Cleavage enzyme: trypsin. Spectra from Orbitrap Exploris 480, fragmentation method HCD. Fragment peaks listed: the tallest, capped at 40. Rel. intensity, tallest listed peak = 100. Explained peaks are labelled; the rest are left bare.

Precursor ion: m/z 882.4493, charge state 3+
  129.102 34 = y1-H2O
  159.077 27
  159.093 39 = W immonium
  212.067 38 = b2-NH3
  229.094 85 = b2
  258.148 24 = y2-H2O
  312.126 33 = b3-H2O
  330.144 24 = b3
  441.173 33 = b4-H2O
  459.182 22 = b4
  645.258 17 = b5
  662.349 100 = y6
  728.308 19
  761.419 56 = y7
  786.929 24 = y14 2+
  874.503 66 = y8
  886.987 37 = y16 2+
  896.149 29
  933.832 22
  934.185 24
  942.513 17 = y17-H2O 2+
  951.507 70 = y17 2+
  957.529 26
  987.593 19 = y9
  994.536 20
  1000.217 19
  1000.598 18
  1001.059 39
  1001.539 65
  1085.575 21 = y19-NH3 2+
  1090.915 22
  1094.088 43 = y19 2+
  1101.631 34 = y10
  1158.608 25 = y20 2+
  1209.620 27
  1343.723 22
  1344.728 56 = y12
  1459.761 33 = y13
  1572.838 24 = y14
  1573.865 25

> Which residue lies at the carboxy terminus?
Lysine, K.

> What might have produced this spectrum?
NNTEWVETVLDGWNILVGSNKEK (0.99)

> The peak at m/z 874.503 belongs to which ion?
The peak at m/z 874.503 comes from y8, that is, the last 8 residues (LVGSNKEK), charge 1+.

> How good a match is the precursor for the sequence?
Computed m/z 882.4450, giving +4.8 ppm error.